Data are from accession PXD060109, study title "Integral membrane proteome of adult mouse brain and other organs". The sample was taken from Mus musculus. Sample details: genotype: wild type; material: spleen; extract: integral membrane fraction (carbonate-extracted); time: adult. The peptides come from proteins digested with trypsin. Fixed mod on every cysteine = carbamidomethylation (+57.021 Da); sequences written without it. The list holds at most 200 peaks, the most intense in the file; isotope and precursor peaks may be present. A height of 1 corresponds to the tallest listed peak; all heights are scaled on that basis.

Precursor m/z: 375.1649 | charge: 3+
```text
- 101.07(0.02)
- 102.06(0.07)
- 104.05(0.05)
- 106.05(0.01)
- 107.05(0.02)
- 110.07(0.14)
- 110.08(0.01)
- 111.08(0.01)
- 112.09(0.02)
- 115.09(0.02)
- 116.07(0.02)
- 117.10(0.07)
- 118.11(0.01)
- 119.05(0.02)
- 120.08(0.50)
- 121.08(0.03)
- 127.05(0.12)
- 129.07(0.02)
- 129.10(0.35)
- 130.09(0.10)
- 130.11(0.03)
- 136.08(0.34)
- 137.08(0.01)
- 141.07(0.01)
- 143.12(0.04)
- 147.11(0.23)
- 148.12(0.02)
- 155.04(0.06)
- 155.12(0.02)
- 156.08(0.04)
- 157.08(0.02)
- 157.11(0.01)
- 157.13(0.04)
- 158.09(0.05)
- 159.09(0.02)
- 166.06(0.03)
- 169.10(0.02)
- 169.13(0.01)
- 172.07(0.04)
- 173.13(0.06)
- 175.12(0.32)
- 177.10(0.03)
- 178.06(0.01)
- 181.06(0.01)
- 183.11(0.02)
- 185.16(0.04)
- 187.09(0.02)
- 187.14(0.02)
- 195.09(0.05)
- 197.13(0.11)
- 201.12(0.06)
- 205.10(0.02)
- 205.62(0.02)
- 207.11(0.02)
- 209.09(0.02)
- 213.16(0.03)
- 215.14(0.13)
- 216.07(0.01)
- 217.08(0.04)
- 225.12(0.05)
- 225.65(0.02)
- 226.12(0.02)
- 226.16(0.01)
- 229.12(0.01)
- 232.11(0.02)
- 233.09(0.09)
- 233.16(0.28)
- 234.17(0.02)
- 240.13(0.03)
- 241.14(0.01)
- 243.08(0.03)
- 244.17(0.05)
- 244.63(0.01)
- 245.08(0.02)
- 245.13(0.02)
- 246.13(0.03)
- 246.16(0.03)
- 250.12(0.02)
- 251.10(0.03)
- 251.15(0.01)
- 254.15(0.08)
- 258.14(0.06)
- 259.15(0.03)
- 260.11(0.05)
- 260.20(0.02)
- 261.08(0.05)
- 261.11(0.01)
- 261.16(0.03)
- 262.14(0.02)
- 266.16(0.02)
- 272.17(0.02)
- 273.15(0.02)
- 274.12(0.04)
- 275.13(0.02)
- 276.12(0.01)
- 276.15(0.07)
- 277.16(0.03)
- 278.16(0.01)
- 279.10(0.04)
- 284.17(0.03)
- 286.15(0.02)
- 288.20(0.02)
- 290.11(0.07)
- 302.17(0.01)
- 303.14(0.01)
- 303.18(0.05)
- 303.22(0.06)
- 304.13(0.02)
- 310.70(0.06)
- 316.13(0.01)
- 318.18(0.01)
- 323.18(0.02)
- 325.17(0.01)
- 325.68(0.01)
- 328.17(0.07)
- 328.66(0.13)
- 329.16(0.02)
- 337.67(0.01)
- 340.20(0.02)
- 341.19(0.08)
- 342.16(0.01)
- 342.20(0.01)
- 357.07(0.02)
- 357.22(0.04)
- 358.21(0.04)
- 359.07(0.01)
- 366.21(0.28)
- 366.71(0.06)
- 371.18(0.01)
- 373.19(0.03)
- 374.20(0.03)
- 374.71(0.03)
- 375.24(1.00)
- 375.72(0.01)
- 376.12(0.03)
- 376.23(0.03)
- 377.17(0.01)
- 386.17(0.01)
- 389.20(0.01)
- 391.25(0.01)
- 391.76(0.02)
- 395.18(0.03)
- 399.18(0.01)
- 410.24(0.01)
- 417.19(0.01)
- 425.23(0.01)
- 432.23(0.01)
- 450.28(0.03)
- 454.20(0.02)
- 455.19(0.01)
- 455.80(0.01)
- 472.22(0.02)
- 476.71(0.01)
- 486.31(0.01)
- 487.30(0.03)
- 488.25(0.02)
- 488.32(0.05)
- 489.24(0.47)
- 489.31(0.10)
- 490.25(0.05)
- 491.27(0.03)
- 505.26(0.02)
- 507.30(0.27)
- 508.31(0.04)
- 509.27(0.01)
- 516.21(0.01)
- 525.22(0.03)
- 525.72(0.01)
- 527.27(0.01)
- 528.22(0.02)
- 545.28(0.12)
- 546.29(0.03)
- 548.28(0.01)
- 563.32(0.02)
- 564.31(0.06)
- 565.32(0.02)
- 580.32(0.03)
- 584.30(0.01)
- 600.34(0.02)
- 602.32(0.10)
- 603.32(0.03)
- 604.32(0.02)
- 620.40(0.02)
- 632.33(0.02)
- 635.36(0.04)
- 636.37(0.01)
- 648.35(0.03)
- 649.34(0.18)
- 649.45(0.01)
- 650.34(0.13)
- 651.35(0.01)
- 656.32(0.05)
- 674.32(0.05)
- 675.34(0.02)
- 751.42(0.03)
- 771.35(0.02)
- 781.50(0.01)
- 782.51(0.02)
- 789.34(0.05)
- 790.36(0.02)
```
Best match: GNYDEGFGHK
ID confidence: secure, 99%
Precursor mass error: -0.1 ppm | Intensity explained: 26% | Bonds covered: 8 of 9 | Residues the ladder does not order: G1-N2
Matched peaks:
F immonium 120.08
y1-18 129.10
Y immonium 136.08
y1 147.11
H immonium 110.07
y6-18^2 328.66
y5 545.28
y1-17 130.09
y3 341.19
E immonium 102.06
b2-17 155.04
y6 674.32
y7 789.34
y6-18 656.32
b2 172.07
y1-18 isotope 130.11
F immonium isotope 121.08
y2 284.17
y1 isotope 148.12
y6-18^2 isotope 329.16
y3-18 323.18
y2-18 266.16
y5^2 273.15
internal-GFGH 399.18
y6^2 337.67
y4^2 244.63
y7-18^2 386.17
H immonium isotope 111.08
y8^2 476.71
Y immonium isotope 137.08
y3 isotope 342.20
internal-FGH 342.16